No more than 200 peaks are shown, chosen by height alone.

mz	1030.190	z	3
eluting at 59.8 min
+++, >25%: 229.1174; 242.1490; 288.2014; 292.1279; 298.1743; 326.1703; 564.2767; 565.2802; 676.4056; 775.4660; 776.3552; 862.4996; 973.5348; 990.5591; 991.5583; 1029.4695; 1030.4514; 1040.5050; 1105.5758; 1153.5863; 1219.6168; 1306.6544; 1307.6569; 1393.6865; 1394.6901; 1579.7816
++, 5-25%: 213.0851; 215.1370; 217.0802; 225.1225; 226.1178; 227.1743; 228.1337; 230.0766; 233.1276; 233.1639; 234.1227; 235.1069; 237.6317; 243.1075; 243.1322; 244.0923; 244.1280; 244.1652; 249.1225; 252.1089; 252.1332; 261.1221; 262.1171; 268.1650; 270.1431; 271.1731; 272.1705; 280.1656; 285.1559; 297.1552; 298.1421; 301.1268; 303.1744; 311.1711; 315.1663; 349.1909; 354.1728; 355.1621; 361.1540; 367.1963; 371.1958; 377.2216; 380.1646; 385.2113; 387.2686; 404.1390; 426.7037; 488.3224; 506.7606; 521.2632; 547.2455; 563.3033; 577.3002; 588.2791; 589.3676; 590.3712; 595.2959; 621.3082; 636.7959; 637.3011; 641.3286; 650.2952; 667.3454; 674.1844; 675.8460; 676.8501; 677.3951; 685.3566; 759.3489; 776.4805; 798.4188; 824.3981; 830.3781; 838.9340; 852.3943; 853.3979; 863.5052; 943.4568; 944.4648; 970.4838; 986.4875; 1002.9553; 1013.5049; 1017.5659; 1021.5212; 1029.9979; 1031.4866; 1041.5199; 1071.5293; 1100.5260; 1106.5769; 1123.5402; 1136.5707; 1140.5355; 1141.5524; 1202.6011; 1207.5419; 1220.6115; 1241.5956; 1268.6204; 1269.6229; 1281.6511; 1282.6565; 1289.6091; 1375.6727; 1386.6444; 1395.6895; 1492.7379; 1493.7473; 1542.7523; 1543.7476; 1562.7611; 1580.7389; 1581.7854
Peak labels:
ion	m/z
y13	1393.6865
y8	862.4996
y6	676.4056
y13 isotope	1394.6901
y9	990.5591
y2	288.2014
y11	1219.6168
a3	298.1743
y12	1306.6544
b2	229.1174
y9 isotope	991.5583
y10	1105.5758
y7	775.4660
int. GAL	242.1490
y15	1579.7816
b3	326.1703
y12 isotope	1307.6569
y9-NH3	973.5348
y14	1492.7379
y11 isotope	1220.6115
y10 isotope	1106.5769
y8 isotope	863.5052
y13 2nd isotope	1395.6895
y14 isotope	1493.7473
y5	589.3676
y21++	1100.5260
b12	1268.6204
int. QSV-H2O	297.1552
int. QSV	315.1663
int. NGA	243.1075
y12-NH3	1289.6091
y4	488.3224
y15-NH3	1562.7611
b10-NH3	1123.5402
b24-H2O++	1241.5956
y13-H2O	1375.6727
y11-NH3	1202.6011
b12 isotope	1269.6229
b6-H2O	595.2959
int. SSND	404.1390
y5 isotope	590.3712
y3	387.2686
y2-NH3	271.1731
int. HNGA	380.1646
Sequence: DIPLSSIYHNGALQSVSSNDQSVSTTVLR - confident
Modified residues: none | Molecular formula: C131H214N38O48 | Theoretical neutral mass: 3087.5473 Da | Share of listed intensity explained: 43% | Bonds covered: 18 of 28 | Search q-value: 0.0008 | Neutral mass: 3087.548 Da

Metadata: The sample was digested using trypsin. Fragmentation was done with HCD.